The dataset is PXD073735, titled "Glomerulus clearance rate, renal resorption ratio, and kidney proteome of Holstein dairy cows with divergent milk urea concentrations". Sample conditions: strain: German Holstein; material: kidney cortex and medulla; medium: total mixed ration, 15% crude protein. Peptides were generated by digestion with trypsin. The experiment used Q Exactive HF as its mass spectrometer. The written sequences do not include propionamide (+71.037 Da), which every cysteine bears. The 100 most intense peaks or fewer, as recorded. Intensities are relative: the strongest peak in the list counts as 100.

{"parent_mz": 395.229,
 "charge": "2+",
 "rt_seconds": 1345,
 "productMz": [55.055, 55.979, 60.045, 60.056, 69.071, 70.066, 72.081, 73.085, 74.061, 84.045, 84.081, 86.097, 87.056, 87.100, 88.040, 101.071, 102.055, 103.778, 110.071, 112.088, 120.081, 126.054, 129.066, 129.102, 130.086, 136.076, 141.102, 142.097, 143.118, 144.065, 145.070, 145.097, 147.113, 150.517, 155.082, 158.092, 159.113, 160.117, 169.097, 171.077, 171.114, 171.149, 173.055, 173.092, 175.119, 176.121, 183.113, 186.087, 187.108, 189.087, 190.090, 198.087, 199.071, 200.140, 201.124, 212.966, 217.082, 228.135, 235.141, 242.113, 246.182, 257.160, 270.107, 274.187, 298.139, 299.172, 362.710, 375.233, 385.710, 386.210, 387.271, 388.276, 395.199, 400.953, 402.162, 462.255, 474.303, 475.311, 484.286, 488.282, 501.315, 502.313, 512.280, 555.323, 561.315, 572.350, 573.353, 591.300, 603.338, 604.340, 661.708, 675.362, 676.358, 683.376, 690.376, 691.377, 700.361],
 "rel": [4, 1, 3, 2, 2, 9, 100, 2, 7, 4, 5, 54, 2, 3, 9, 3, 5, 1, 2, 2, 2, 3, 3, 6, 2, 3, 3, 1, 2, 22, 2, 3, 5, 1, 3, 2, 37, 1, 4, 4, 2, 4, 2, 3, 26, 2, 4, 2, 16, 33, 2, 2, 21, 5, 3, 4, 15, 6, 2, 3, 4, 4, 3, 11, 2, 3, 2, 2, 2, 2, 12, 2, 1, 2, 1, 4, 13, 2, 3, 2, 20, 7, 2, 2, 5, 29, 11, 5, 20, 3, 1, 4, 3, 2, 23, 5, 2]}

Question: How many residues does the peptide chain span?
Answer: 7 residues in total.

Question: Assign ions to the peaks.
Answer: y1 +R = 175.119 | y2 +V = 274.187 | y3 +L = 387.271 | y4 +S = 474.303 | y6 +SE = 690.376 | b2 +VS = 187.108 | y1-NH3 = 158.092 | y2-NH3 = 257.160 | b2-H2O = 169.097 | b3-H2O = 298.139 | a2 = 159.113 | internal SL-H2O = 183.113 | internal SE-CO = 189.087 | internal SE-H2O = 199.071 | internal SL = 201.124 | internal SE = 217.082 | imm. S = 60.045 | imm. V = 72.081 | imm. E-H2O = 84.045 | imm. L/I = 86.097 | imm. E = 102.055 | imm. R-NH3 = 112.088 | imm. V+i = 73.085 | imm. L/I+i = 87.100 | a2+i = 160.117 | y1+i = 176.121 | internal SE-CO+i = 190.090 | y3+i = 388.276 | y4+i = 475.311 | y6+i = 691.377

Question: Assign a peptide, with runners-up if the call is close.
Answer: VSESLVR (confidence 0.99)